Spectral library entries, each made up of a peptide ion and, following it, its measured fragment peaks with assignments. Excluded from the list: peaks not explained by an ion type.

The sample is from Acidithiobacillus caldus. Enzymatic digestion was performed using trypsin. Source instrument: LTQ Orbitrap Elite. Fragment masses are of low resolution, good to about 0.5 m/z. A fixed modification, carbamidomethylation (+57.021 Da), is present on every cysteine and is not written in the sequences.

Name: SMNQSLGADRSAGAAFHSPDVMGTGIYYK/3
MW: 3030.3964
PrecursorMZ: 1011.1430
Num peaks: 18
643.40 8 y5
701.35 6 b7-NH3
734.42 8 y13^2
801.47 21 y7
851.36 38 b17^2
894.94 47 b18^2
1001.22 8 b20^2
1055.56 7 y20-H2O^2
1116.08 7 b22^2
1144.56 6 b23^2
1223.55 16 b25^2
1242.62 100 y24^2
1280.01 13 b26^2
1361.65 17 b27^2
1417.50 8 b15
1443.15 12 b28^2
1564.69 24 b16
1565.66 22 b16 M+1
Assignment confidence: 0.98

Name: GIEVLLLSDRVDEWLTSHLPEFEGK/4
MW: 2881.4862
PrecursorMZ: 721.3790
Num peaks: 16
300.13 4 b3
480.30 2 y4
512.38 4 b5
522.36 2 y9^2
548.93 3 b10^2
625.49 5 b6
706.48 8 y6
713.40 8 y12-H2O^2
738.54 6 b7
753.82 34 y19^3
791.55 37 y20^3
829.23 46 y21^3
844.52 10 y14^2
862.27 22 y22^3
905.26 100 y23^3
1032.69 5 b18^2
Assignment confidence: 0.99

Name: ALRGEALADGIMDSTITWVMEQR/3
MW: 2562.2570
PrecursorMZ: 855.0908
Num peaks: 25
303.11 17 y2
432.21 34 y3
475.16 8 y7^2
527.20 7 b5
534.22 10 b11^2
545.34 7 y4-H2O
563.24 59 y4
564.28 9 y4 M+1
657.38 15 b13^2
662.36 50 y5
663.44 22 y5 M+1
683.33 9 y11^2
742.39 17 b15-H2O^2
751.40 22 b15^2
807.96 26 b16^2
848.43 53 y6
949.49 100 y7
951.53 41 b18^2
1001.03 32 b19^2
1057.53 37 b20-H2O^2
1062.51 21 y8
1066.57 64 b20^2
1131.06 15 b21^2
1195.58 45 b22^2
1365.71 6 y11
Assignment confidence: 0.99